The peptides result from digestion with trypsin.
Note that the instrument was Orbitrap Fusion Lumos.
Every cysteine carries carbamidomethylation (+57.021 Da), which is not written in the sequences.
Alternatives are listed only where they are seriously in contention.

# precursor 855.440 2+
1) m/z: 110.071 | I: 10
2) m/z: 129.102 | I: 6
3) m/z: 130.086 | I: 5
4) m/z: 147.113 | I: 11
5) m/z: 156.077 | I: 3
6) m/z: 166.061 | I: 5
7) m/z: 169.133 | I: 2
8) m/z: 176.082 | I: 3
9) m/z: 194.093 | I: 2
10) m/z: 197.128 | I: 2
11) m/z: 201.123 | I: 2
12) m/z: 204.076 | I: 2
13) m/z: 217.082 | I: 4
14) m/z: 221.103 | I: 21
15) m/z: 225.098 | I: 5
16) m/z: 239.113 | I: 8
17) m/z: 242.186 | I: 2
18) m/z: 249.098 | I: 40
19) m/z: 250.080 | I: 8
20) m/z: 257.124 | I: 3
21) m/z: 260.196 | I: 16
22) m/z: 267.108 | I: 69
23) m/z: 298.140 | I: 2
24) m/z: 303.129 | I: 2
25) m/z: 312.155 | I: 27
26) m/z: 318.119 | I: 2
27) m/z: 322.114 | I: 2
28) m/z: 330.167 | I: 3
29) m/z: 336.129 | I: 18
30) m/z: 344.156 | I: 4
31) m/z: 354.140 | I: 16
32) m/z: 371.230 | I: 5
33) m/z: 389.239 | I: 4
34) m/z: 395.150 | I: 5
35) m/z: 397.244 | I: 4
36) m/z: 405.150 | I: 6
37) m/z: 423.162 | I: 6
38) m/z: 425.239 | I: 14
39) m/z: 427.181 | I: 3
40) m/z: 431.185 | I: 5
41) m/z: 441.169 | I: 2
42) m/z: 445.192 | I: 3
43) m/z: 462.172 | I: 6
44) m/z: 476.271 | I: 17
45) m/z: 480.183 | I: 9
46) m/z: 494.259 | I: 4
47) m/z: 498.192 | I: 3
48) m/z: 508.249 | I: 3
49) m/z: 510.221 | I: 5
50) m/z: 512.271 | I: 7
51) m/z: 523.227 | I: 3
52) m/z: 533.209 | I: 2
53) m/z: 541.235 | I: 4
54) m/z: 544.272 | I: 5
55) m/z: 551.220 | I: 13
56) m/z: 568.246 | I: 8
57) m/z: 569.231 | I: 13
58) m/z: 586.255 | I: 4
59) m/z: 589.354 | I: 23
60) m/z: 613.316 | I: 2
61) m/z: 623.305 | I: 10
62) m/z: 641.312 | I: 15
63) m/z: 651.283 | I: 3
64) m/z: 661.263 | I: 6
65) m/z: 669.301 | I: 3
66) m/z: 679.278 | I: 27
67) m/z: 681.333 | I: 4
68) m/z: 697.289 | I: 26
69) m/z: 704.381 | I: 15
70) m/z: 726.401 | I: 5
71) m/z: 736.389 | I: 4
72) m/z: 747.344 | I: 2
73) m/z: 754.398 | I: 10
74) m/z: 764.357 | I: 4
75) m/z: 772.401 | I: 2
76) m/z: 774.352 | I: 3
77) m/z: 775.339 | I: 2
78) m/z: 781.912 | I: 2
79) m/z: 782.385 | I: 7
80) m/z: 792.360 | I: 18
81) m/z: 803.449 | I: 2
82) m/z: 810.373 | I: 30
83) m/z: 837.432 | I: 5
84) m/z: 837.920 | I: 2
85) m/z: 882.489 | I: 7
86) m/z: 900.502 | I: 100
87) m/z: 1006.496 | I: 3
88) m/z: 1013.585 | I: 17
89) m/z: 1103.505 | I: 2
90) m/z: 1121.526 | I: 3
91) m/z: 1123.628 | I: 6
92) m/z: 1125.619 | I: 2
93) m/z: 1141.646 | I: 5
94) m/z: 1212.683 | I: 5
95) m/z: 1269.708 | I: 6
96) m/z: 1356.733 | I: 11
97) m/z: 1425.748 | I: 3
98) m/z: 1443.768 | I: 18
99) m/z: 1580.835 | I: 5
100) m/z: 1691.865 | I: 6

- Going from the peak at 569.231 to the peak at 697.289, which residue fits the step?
  Observed 128.058, residue mass 128.059, matched to glutamine (Q).

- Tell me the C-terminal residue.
  K (lysine).

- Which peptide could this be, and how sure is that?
  EHSSGAQIPVDLSELK (confidence 99%)

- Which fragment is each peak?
  m/z 110.071: imm(H)
m/z 129.102: y1-H2O+
m/z 130.086: y1-NH3+
m/z 147.113: y1+
m/z 169.133: int(PV-CO)
m/z 197.128: int(PV)
m/z 201.123: int(LS)
m/z 217.082: int(SE)
m/z 225.098: int(HS)
m/z 239.113: a2+
m/z 242.186: y2-H2O+
m/z 249.098: b2-H2O+
m/z 257.124: int(GAQ)
m/z 260.196: y2+
m/z 267.108: b2+
m/z 303.129: int(SSGA)
m/z 312.155: int(PVD)
m/z 330.167: int(LSE)
m/z 336.129: b3-H2O+
m/z 344.156: int(SGAQ)
m/z 354.140: b3+
m/z 371.230: y3-H2O+
m/z 389.239: y3+
m/z 423.162: b4-H2O+
m/z 425.239: int(IPVD)
m/z 441.169: b4+
m/z 445.192: int(DLSE)
m/z 476.271: y4+
m/z 480.183: b5-H2O+
m/z 498.192: b5+
m/z 512.271: int(PVDLS)
m/z 541.235: a6+
m/z 551.220: b6-H2O+
m/z 569.231: b6+
m/z 589.354: y5+
m/z 641.312: int(PVDLSE)
m/z 679.278: b7-H2O+
m/z 697.289: b7+
m/z 704.381: y6+
m/z 781.912: y15-H2O++
m/z 782.385: b15++
m/z 792.360: b8-H2O+
m/z 803.449: y7+
m/z 810.373: b8+
m/z 882.489: y8-H2O+
m/z 900.502: y8+
m/z 1006.496: b10+
m/z 1013.585: y9+
m/z 1103.505: b11-H2O+
m/z 1121.526: b11+
m/z 1123.628: y10-H2O+
m/z 1141.646: y10+
m/z 1212.683: y11+
m/z 1269.708: y12+
m/z 1356.733: y13+
m/z 1425.748: y14-H2O+
m/z 1443.768: y14+
m/z 1580.835: y15+